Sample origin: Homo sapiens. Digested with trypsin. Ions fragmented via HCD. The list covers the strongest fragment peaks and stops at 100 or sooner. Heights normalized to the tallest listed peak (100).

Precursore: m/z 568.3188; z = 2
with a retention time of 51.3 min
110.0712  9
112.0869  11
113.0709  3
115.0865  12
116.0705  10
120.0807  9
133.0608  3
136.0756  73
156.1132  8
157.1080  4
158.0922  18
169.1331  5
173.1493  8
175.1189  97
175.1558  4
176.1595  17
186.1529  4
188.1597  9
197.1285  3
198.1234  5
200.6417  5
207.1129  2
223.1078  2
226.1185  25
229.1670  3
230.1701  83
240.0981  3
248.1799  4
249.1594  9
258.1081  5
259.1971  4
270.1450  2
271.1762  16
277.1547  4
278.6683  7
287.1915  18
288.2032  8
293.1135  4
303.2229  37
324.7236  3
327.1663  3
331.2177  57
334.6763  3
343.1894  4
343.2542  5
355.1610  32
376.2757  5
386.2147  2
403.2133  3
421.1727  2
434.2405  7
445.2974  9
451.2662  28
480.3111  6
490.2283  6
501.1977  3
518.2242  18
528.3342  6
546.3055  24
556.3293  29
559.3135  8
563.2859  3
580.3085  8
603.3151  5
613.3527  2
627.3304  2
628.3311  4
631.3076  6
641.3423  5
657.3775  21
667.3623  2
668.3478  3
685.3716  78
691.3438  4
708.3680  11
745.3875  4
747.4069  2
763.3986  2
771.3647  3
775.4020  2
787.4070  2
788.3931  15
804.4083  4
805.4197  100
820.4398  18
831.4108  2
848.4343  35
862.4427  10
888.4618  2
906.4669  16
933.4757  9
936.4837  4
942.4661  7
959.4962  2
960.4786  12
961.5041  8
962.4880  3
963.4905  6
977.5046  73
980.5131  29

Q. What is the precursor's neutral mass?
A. In daltons, 1134.623, from (m/z − 1.00728) × 2.

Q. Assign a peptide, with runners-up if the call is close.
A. {"(tmt)-TPQEYLR": "secure, 99%"}

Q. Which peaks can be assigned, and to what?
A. imm. R-NH3 (112.09), imm. Y (136.08), y1-H2O (157.11), y1-NH3 (158.09), y1 (175.12), internal PQ-CO (198.12), internal PQ (226.12), cleaved tag (230.17), internal QE-H2O (240.10), internal YL-CO (249.16), internal QE (258.11), y2-NH3 (271.18), internal YL (277.15), y2 (288.20), internal EY (293.11), a1 (303.22), b1 (331.22), internal PQE (355.16), y6 2+ (403.21), internal QEY (421.17), y3-NH3 (434.24), y3 (451.27), internal PQEY (518.22), a3 (528.33), b3 (556.33), precursor-H2O 2+ (559.31), y4-NH3 (563.29), y4 (580.31), internal PQEYL (631.31), a4 (657.38), b4-H2O (667.36), b4-NH3 (668.35), b4 (685.37), y5-NH3 (691.34), y5 (708.37), y6-H2O (787.41), y6-NH3 (788.39), y6 (805.42), a5 (820.44), b5-NH3 (831.41), b5 (848.43)